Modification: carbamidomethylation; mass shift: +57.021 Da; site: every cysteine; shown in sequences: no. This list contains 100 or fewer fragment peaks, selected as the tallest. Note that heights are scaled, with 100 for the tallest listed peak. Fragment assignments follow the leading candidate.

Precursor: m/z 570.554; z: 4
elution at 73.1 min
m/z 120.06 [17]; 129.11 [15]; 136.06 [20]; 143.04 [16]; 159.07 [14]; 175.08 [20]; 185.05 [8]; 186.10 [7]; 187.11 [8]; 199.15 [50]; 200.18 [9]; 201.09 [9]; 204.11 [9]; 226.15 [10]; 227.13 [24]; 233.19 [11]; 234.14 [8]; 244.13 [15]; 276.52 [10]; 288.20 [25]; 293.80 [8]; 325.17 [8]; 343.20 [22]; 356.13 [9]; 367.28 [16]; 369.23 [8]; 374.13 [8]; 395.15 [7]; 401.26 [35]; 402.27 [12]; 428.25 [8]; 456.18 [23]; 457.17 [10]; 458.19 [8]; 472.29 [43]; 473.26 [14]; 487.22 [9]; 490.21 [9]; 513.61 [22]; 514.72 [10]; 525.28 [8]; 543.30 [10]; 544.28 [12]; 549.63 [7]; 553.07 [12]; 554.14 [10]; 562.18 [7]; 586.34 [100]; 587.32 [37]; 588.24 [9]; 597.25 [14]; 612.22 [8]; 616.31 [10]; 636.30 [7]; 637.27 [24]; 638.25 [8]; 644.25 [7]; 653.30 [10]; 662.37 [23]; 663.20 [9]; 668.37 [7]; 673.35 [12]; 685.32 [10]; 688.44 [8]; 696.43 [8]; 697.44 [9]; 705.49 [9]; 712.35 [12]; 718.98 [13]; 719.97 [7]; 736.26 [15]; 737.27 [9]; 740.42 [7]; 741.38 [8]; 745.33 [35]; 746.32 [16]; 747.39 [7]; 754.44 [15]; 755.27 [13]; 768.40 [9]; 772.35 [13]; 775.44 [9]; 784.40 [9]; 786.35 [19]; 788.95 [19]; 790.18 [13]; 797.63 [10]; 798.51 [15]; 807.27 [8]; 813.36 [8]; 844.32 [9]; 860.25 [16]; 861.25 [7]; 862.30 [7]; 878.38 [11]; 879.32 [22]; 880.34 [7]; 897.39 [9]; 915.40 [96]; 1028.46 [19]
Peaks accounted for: 175.08 = y1, 288.20 = y2, 401.26 = y3, 472.29 = y4, 586.34 = y5, 293.80 = y5++, 685.32 = y6, 772.35 = y7, 768.40 = y14++, 244.13 = b2, 343.20 = b3, 456.18 = b4, 543.30 = b5, 745.33 = b7, 662.37 = b12++, 718.98 = b13++, 668.37 = y6-NH3, 325.17 = b3-H2O, 525.28 = b5-H2O, 612.22 = b6-H2O, 428.25 = a4, 754.44 = b14++ or y7-H2O, 136.06 = imm(Y), 402.27 = y3 iso1, 473.26 = y4 iso1, 587.32 = y5 iso1, 746.32 = b7 iso1
Ranking:
  DKVLSSDDYGKDLASVNALLR | 99%
Molecular formula: C98H163N27O35; Explained intensity: 38%; Protein: Spectrin alpha chain (A0A913XIN2); Neutral mass: 2278.187 Da; Order not fixed by the main ion series: D1-K2, S6-D7, D8-D12

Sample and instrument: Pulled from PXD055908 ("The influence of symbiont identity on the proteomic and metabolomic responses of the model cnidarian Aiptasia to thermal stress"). Species sampled: Exaiptasia diaphana. The study asks how the identity of the dinoflagellate symbiont (native Breviolum minutum versus non-native Symbiodinium microadriaticum or Durusdinium trenchii) shapes the host proteome and metabolome response of the anemone Aiptasia to heat stress. Inoculated anemones were kept at control temperature or ramped to 32 °C, with 5 replicate jars per symbiont and temperature, and the host fraction was analysed. Sample details: material: host tissue fraction (symbionts removed). Enzyme used for proteolysis: trypsin. Instrument: Orbitrap Fusion Lumos, HCD. Fragment tolerance: 0.5 m/z.